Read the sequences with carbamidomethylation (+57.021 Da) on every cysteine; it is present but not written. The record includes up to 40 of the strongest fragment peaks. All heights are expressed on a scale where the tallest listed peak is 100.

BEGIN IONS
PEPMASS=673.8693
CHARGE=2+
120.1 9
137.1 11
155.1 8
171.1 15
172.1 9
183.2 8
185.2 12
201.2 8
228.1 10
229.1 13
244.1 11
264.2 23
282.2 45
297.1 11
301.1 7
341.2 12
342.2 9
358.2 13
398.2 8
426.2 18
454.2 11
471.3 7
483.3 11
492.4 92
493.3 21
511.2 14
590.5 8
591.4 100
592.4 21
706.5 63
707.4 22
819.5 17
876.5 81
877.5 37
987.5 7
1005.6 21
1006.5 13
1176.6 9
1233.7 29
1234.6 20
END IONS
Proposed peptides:
1) IGGNEGIDVPIPR[Label:13C(6)15N(4)]: 0.99
Modified residues: a heavy SILAC label on R13 | Chemical formula: C52[13C]6H97N13[15N]4O19 | Calculated mass: 1345.7229 Da | Matched intensity: 81% | Bond coverage: 11 of 12 | Source protein: Far upstream element-binding protein 1 (FUBP1, Q96AE4)
Peak annotations:
* 171.1 = b2
* 185.2 = y1
* 228.1 = b3
* 264.2 = y2-H2O
* 282.2 = y2
* 342.2 = b4
* 454.2 = b5-NH3
* 471.3 = b5
* 492.4 = y4
* 493.3 = y4 isotope
* 511.2 = b6-NH3
* 591.4 = y5
* 592.4 = y5 isotope
* 706.5 = y6
* 707.4 = y6 isotope
* 819.5 = y7
* 876.5 = y8
* 877.5 = y8 isotope
* 987.5 = y9-H2O
* 1005.6 = y9
* 1006.5 = y9 isotope
* 1176.6 = y11
* 1233.7 = y12
* 1234.6 = y12 isotope

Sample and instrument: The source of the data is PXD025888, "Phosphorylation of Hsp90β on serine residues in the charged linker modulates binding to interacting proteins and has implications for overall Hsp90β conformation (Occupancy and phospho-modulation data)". The sample material stems from Homo sapiens. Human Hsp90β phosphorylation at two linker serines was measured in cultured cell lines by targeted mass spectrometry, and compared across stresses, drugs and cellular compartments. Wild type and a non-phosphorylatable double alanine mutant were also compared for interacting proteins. Analysis was carried out on Orbitrap Fusion. Fragment m/z values are accurate only to about 0.5.